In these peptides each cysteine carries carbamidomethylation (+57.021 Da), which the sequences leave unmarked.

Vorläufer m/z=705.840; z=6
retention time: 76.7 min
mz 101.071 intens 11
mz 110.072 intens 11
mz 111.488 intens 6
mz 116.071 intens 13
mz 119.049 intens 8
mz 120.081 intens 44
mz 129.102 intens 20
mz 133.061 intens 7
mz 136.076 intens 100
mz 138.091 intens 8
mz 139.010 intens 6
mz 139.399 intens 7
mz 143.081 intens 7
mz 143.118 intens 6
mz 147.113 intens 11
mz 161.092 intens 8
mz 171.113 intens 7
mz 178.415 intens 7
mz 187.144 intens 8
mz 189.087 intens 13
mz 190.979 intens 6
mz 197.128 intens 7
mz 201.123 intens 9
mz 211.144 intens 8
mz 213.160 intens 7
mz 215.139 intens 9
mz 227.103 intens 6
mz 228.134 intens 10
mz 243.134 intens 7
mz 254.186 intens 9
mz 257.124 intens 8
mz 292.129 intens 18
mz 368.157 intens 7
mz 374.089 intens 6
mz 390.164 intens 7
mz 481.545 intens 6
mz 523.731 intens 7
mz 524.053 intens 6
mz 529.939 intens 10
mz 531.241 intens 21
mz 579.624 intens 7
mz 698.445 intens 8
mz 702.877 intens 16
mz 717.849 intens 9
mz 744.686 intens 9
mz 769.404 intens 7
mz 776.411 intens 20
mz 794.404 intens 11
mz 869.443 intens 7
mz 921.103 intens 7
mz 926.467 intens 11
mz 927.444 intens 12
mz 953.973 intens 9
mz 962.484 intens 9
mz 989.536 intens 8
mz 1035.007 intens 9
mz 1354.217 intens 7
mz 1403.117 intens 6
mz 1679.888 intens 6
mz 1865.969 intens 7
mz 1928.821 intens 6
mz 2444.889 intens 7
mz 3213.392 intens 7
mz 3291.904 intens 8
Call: STNSMINTGSAASIVYQQGAYYANGEFIQIHPTAIPGDDK 60%
Measured neutral mass: 4228.996 Da
Ions assigned:
mz 101.071 intens 11 imm Q
mz 110.072 intens 11 imm H
mz 111.488 intens 6 unknown
mz 116.071 intens 13 unknown
mz 119.049 intens 8 unknown
mz 120.081 intens 44 imm F
mz 129.102 intens 20 y1-H2O
mz 133.061 intens 7 unknown
mz 136.076 intens 100 imm Y
mz 138.091 intens 8 unknown
mz 139.010 intens 6 unknown
mz 139.399 intens 7 unknown
mz 143.081 intens 7 unknown
mz 143.118 intens 6 unknown
mz 147.113 intens 11 y1
mz 161.092 intens 8 a2
mz 171.113 intens 7 unknown
mz 178.415 intens 7 unknown
mz 187.144 intens 8 unknown
mz 189.087 intens 13 b2
mz 190.979 intens 6 unknown
mz 197.128 intens 7 unknown
mz 201.123 intens 9 unknown
mz 211.144 intens 8 unknown
mz 213.160 intens 7 unknown
mz 215.139 intens 9 unknown
mz 227.103 intens 6 unknown
mz 228.134 intens 10 unknown
mz 243.134 intens 7 unknown
mz 254.186 intens 9 unknown
mz 257.124 intens 8 internal QGA
mz 292.129 intens 18 internal GAY
mz 368.157 intens 7 unknown
mz 374.089 intens 6 unknown
mz 390.164 intens 7 b4
mz 481.545 intens 6 unknown
mz 523.731 intens 7 unknown
mz 524.053 intens 6 unknown
mz 529.939 intens 10 unknown
mz 531.241 intens 21 y5
mz 579.624 intens 7 unknown
mz 698.445 intens 8 unknown
mz 702.877 intens 16 y13 2+
mz 717.849 intens 9 unknown
mz 744.686 intens 9 unknown
mz 769.404 intens 7 unknown
mz 776.411 intens 20 y14 2+
mz 794.404 intens 11 unknown
mz 869.443 intens 7 y16 2+
mz 921.103 intens 7 unknown
mz 926.467 intens 11 y17 2+
mz 927.444 intens 12 unknown
mz 953.973 intens 9 unknown
mz 962.484 intens 9 unknown
mz 989.536 intens 8 unknown
mz 1035.007 intens 9 y19-NH3 2+
mz 1354.217 intens 7 unknown
mz 1403.117 intens 6 unknown
mz 1679.888 intens 6 unknown
mz 1865.969 intens 7 unknown
mz 1928.821 intens 6 unknown
mz 2444.889 intens 7 unknown
mz 3213.392 intens 7 unknown
mz 3291.904 intens 8 unknown

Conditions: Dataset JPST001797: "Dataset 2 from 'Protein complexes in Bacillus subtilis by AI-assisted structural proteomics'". Source organism: Bacillus subtilis subsp. subtilis str. 168. Whole-cell crosslinking mass spectrometry maps protein-protein interactions in Bacillus subtilis. Cells were crosslinked in suspension with the cleavable crosslinker DSSO, lysed, and this dataset covers the cell debris (insoluble) proteome, digested, enriched and fractionated by strong cation exchange and peptide size exclusion chromatography. Interactions were used to validate AlphaFold-Multimer structural models. The sample: strain: 168; material: cell debris (insoluble fraction); treatment: in-cell crosslinking with DSSO; fraction: SCX 1, SEC 6. The enzyme used for digestion was trypsin. Data were collected on Q Exactive HF.